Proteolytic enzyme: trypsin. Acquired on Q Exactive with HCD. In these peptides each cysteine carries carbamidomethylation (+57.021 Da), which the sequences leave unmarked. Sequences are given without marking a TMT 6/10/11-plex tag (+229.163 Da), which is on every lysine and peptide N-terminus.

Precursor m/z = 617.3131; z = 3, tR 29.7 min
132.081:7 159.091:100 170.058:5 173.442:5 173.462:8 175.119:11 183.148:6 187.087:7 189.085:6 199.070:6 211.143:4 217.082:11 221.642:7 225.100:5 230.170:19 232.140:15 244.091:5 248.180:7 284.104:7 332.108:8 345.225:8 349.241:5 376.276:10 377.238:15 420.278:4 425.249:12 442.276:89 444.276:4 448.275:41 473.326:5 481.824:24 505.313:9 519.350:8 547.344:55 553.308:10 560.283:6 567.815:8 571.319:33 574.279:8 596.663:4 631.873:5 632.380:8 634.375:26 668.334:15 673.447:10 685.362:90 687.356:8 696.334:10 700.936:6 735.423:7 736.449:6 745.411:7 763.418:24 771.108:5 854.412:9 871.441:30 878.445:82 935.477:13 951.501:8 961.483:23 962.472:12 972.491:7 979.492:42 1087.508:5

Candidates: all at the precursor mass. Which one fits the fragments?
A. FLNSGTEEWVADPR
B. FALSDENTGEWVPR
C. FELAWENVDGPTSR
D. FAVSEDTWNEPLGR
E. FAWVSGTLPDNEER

Which one? D, FAVSEDTWNEPLGR. Matched b and y ions stand at 2 for A, 5 for B, 2 for C, 17 for D and 3 for E.

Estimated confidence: 99%
Fragment annotation:
- imm(W), 159.091
- y1, 175.119
- int(PL-CO), 183.148
- int(SE-CO), 189.085
- int(SE-H2O), 199.070
- int(PL), 211.143
- int(SE), 217.082
- y4 2+, 221.642
- cleaved tag, 230.170
- y2, 232.140
- int(NE), 244.091
- int(SED), 332.108
- y3, 345.225
- a1, 349.241
- b1, 377.238
- a2, 420.278
- y4-NH3, 425.249
- y4, 442.276
- b2, 448.275
- a3, 519.350
- b3, 547.344
- y5-H2O, 553.308
- y5, 571.319
- b4, 634.375
- y6-NH3, 668.334
- y6, 685.362
- a5, 735.423
- b5-H2O, 745.411
- b5, 763.418
- y7-NH3, 854.412
- y7, 871.441
- b6, 878.445
- a7, 951.501
- b7-H2O, 961.483
- y8, 972.491
- b7, 979.492
- y9, 1087.508